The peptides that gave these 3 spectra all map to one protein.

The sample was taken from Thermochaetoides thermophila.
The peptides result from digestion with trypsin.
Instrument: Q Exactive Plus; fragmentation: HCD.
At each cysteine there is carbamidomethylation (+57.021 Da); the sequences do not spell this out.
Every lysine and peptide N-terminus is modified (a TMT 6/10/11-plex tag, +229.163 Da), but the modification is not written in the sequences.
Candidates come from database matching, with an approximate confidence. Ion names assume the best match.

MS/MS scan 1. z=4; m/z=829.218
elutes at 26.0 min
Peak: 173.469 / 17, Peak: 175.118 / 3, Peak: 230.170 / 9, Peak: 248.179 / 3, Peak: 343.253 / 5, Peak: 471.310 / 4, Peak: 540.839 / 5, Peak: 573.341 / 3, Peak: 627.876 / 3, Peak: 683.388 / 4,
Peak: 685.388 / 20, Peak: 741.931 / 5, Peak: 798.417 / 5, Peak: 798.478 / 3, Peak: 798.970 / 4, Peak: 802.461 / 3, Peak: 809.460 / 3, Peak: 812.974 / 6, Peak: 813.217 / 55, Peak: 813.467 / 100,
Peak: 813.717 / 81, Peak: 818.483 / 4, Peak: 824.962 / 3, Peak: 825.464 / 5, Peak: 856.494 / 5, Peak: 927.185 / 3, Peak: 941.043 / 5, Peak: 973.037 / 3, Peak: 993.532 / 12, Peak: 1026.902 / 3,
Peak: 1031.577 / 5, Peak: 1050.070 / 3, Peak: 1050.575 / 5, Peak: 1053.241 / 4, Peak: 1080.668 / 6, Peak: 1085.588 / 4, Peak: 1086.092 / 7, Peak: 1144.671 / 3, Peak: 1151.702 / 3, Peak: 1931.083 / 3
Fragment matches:
175.12	y1
230.17	intact tag
343.25	b1
471.31	b2
627.88	b7^2
683.39	b4
685.39	b8^2
741.93	b9^2
798.42	b5
798.48	b10^2
813.22	prec-64^4
813.47	prec-64^4 isotope
813.72	prec-64^4 2nd isotope
824.96	prec-17^4
941.04	y15-64^2
973.04	y15^2
993.53	b13^2
1050.07	b14^2
1050.58	b14^2 isotope
1080.67	y8-64
1085.59	b15^2
1086.09	b15^2 isotope
1144.67	y8
1151.70	y9-64
Plausible peptides:
  IQPDDKVDILCTELAPGKPITM[Oxidation]R (prob. 98%)

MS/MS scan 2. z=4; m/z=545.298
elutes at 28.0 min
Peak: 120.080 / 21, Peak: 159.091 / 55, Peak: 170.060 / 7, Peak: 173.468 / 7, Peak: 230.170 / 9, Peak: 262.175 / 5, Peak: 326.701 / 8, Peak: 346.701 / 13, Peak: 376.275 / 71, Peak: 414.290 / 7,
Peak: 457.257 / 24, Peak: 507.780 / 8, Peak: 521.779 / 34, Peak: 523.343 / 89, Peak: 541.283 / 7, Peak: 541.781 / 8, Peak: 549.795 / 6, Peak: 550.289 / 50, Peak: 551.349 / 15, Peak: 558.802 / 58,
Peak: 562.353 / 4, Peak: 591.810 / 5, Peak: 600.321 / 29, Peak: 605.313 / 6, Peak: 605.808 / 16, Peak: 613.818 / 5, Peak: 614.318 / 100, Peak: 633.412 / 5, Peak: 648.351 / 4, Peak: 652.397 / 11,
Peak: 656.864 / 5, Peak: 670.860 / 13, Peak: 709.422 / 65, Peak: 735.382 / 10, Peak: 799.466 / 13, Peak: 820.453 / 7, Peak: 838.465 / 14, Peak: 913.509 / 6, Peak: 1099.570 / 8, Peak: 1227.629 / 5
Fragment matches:
120.08	imm F
159.09	imm W
230.17	intact tag
262.18	y2^2
326.70	b4^2
346.70	y3-17^2
376.28	y1
414.29	b2
457.26	b6^2
521.78	b7^2
523.34	y2
541.28	b8-18^2
541.78	b8-17^2
550.29	b8^2
551.35	b3
605.31	b9-18^2
605.81	b9-17^2
614.32	b9^2
652.40	b4
670.86	b10^2
709.42	y3
735.38	b11^2
799.47	b5
820.45	y4-18
838.47	y4
913.51	b6
1099.57	b8
1227.63	b9
Plausible peptides:
  LAHTFNEGQIEWFK (prob. 99%)

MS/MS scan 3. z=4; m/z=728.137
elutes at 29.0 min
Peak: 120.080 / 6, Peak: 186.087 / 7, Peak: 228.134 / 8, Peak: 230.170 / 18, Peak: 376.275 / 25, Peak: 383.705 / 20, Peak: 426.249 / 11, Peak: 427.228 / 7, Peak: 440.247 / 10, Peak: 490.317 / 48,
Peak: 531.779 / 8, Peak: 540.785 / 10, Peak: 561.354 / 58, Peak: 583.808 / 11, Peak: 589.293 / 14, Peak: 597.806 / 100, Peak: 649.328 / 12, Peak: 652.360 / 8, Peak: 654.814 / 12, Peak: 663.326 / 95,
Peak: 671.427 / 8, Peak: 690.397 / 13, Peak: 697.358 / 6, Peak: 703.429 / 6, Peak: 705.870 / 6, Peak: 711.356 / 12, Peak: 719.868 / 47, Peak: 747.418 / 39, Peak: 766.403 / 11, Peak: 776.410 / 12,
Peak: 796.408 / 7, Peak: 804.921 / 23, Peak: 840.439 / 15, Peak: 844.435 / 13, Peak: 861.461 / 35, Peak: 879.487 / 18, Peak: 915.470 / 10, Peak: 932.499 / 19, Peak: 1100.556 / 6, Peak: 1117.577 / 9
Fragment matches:
186.09	NA internal
228.13	NI internal
230.17	intact tag
376.28	y1
383.71	b5^2
440.25	b6^2
490.32	y2
531.78	b8-18^2
540.79	b8^2
561.35	y3
589.29	b9-17^2
597.81	b9^2
652.36	b4
654.81	b10-17^2
663.33	b10^2
690.40	y4
711.36	b11-17^2
719.87	b11^2
747.42	y5
766.40	b5
776.41	b12^2
796.41	b13-17^2
804.92	b13^2
840.44	b14^2
844.44	y6-17
861.46	y6
879.49	b6
915.47	y7-17
932.50	y7
1100.56	y9-17
1117.58	y9
Plausible peptides:
  GHLDNISNNMLIGAINAANGEANK (prob. 99%)

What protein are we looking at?
Aconitate hydratase, mitochondrial (CTHT_0048840, G0SB45, Chaetomium thermophilum).

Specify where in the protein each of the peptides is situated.
GHLDNISNNMLIGAINAANGEANK (592-615), IQPDDKVDILCTELAPGKPITMR (702-724), LAHTFNEGQIEWFK (737-750).

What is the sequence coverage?
Out of 764 residues, 61; that is 8%.